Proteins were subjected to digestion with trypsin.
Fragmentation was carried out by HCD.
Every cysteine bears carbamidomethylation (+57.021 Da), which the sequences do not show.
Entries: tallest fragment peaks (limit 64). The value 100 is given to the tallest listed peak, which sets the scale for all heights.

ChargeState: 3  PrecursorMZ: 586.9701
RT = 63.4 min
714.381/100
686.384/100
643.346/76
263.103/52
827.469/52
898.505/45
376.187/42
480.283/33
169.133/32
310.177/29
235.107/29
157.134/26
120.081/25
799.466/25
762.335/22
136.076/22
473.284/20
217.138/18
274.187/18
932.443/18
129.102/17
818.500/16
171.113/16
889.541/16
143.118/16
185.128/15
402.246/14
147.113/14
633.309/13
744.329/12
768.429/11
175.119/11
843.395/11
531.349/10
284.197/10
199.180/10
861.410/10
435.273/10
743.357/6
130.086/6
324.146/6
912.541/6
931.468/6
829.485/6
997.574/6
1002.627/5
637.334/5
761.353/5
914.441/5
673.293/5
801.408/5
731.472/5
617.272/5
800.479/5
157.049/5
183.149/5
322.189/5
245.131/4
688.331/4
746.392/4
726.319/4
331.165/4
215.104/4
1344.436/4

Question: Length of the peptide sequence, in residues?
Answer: 16 residues.

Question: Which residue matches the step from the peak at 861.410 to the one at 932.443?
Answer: The match is alanine (A): gap 71.033, residue mass 71.037.

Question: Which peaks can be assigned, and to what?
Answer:
* 147.113 = y1 +K
* 310.177 = y2 +Y
* 480.283 = y4 +GI
* 643.346 = y5 +Y
* 714.381 = y6 +A
* 827.469 = y7 +L
* 898.505 = y8 +A
* 997.574 = y9 +V
* 245.131 = b2 +LM
* 762.335 = b7
* 861.410 = b8 +V
* 932.443 = b9 +A
* 129.102 = y1-H2O
* 130.086 = y1-NH3
* 673.293 = b6-H2O
* 744.329 = b7-H2O
* 843.395 = b8-H2O
* 217.138 = a2
* 143.118 = internal AV-CO
* 157.134 = internal AL-CO
* 171.113 = internal AV
* 185.128 = internal AL
* 235.107 = internal AY
* 284.197 = internal VAL
* 136.076 = imm(Y)

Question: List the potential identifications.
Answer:
  LMN[Deamidated]ETTAVALAYGIYK | near certain

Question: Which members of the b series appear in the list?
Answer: b2, b7, b8 and b9.

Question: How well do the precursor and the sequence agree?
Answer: Computed m/z 586.9709, giving -1.4 ppm error.